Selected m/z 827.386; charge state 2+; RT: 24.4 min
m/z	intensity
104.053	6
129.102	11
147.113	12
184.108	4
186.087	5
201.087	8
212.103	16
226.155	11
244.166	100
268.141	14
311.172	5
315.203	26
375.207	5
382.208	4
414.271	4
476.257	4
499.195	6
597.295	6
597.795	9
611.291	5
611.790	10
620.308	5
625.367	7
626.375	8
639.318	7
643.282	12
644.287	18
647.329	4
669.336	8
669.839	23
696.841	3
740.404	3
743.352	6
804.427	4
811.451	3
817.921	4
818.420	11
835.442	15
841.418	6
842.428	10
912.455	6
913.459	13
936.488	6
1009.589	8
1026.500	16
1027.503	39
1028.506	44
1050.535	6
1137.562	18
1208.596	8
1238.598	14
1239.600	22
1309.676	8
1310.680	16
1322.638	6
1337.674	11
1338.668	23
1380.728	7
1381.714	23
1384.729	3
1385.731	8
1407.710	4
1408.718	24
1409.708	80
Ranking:
1. EAMNASNTPVYTMPK - 0.99
Elemental formula: C70H112N18O24S2
Intensity explained: 28%
Cleavages seen: 12 of 14
From protein: Metallo-beta-lactamase domain-containing protein (Celly_1760, F0RBG2)
Location: 145-159
Species: Cellulophaga lytica
Measured neutral mass: 1652.757 Da
Ions assigned: 104.05 is Imm-M, 129.10 is y1-H2O, 147.11 is y1, 201.09 is b2, 226.16 is y2-H2O, 244.17 is y2, 375.21 is y3, 476.26 is y4, 499.20 is b5-H2O, 639.32 is y5, 818.42 is y7-NH3, 835.44 is y7, 936.49 is y8, 1050.54 is y9, 1137.56 is y10, 1208.60 is y11, 1322.64 is y12

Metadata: The study's record names Cellulophaga lytica and Pseudosulfitobacter pseudonitzschiae. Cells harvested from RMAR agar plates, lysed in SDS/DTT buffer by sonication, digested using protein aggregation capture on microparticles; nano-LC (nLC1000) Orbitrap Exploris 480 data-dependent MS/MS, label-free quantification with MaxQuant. Experimental condition: material: cells from agar colonies; medium: RMAR agar (1.2% agar). The proteins underwent trypsin digestion. Acquired on Orbitrap Exploris 480 with HCD.